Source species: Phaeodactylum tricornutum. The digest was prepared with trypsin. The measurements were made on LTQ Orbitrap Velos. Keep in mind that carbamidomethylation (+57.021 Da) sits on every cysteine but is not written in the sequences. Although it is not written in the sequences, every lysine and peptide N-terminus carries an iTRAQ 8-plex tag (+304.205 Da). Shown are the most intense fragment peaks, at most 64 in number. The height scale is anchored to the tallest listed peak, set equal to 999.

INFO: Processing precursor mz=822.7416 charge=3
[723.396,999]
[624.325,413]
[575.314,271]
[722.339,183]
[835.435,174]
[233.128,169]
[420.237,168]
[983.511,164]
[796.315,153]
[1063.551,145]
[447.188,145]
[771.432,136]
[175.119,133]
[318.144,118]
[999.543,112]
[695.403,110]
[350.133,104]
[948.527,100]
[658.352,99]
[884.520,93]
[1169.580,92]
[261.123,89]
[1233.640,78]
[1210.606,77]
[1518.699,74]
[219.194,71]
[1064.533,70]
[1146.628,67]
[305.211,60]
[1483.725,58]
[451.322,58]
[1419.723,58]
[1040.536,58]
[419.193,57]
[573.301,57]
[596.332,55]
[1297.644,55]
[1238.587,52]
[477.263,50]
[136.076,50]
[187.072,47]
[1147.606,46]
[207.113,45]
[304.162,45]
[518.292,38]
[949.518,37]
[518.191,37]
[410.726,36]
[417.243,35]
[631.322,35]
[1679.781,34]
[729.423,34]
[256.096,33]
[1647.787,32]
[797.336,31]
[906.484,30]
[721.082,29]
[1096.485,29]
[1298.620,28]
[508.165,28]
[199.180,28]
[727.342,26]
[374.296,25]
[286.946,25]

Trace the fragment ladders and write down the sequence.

In neutral form, the 3+ precursor at m/z 822.7416 has a mass of 2465.203 Da.

y series, C-terminal end first, starting from the mass of water plus a proton (19.018):
y1 175.119: +156.101 = R
y2 304.162: +129.043 = E
y3 417.243: +113.081 = L/I
y4 518.292: +101.049 = T
y5 575.314: +57.022 = G
y6 722.339: +147.025 = M(+15.99)
y7 835.435: +113.096 = L/I
y8 948.527: +113.092 = L/I
y9 1063.551: +115.024 = D
y10 1210.606: +147.055 = F
y11 1297.644: +87.038 = S
y(n) 1483.725: +186.081 = tentatively W, or A + D, or E + G, or S + V, order unknown
Step from the final y ion to the whole peptide (MH+): 982.49 = a gap (residues unknown)

b ladder, starting at 1.007 for a proton, read from the N-terminus:
b1 420.237: +419.230 = tentatively D, after taking off the terminal +304.21
b2 477.263: +57.026 = G
b3 624.325: +147.062 = F
b4 723.396: +99.071 = V
b6 983.511: +260.115 = tentatively L/I + M(+15.99), or P + Y, order unknown
b7 1040.536: +57.025 = G
b8 1169.580: +129.044 = E
b(n) 1518.699: +349.119 = a gap (residues unknown)

Putting the steps together: <419.230>GFV<260.115>GESFDLLM(+15.99)GTLER. This is not a full sequence. Any L could be I.

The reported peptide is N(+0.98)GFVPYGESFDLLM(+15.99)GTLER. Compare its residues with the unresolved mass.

419.230: (+304.21)-N(+0.98), 419.232 by calculation
260.115: PY, 260.116 by calculation
Its calculated mass is 2465.209 Da, and the precursor gives 2465.203.

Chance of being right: 99%
Ions assigned: 136.076 -> Imm-Y, 175.119 -> y1, 187.072 -> internal GE, 233.128 -> internal PY-CO, 261.123 -> internal PY, 304.162 -> y2, 305.211 -> cleaved tag, 318.144 -> internal PYG, 350.133 -> internal YGE, 417.243 -> y3, 419.193 -> internal LM(+15.99)GT, 420.237 -> b1, 447.188 -> internal PYGE, 477.263 -> b2, 518.292 -> y4, 575.314 -> y5, 596.332 -> a3, 624.325 -> b3, 658.352 -> y6-CH4SO, 695.403 -> a4, 722.339 -> y6, 723.396 -> b4, 771.432 -> y7-CH4SO, 835.435 -> y7, 884.520 -> y8-CH4SO, 948.527 -> y8, 983.511 -> b6, 999.543 -> y9-CH4SO, 1040.536 -> b7, 1063.551 -> y9, 1169.580 -> b8, 1210.606 -> y10, 1233.640 -> y11-CH4SO, 1238.587 -> b9-H2O, 1297.644 -> y11, 1483.725 -> y13, 1518.699 -> b11